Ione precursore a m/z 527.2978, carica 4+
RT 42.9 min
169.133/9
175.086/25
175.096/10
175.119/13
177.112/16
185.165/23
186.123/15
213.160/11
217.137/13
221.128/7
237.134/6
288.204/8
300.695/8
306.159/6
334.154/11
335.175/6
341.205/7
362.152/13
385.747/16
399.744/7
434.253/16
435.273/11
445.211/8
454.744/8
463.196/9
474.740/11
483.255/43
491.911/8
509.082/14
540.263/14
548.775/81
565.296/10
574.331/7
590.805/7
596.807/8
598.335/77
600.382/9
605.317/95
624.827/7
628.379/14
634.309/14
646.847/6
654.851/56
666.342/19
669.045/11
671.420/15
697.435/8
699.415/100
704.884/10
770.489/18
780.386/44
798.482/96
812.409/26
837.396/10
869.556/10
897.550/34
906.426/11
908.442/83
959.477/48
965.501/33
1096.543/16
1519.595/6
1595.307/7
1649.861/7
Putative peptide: TSLRGLAVVLMGKNTMMRK
ID confidence: 0.99
Monoisotopic mass: 2105.1635 Da; Mass error: -0.7 ppm; Share of listed intensity explained: 60%; Bonds covered: 12 of 18; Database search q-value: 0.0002; Taxon: Drosophila melanogaster; Precursor neutral mass: 2105.162 Da; Order not shown by the fragments: S2-L6, M17-K19
Fragment assignments: int(VL-CO) = 185.165 | int(GK) = 186.123 | int(VL) = 213.160 | b4-NH3++ = 221.128 | b7-H2O++ = 341.205 | b8++ = 399.744 | y3 = 434.253 | y7++ = 454.744 | y8-NH3++ = 474.740 | y8++ = 483.255 | y9-NH3++ = 540.263 | y9++ = 548.775 | y4 = 565.296 | y10-NH3++ = 596.807 | a6 = 600.382 | y10++ = 605.317 | b6 = 628.379 | y11++ = 654.851 | y5 = 666.342 | y18+++ = 669.045 | a7 = 671.420 | b7 = 699.415 | a8 = 770.489 | y6 = 780.386 | b8 = 798.482 | a9 = 869.556 | b9 = 897.550 | y8 = 965.501 | y9 = 1096.543

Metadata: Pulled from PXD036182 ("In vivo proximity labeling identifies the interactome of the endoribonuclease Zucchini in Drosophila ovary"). organism=Drosophila melanogaster. The sample: material: ovary; extract: streptavidin-enriched biotinylated peptides. The proteins had been digested by trypsin. Data were collected with HCD fragmentation on Orbitrap Eclipse.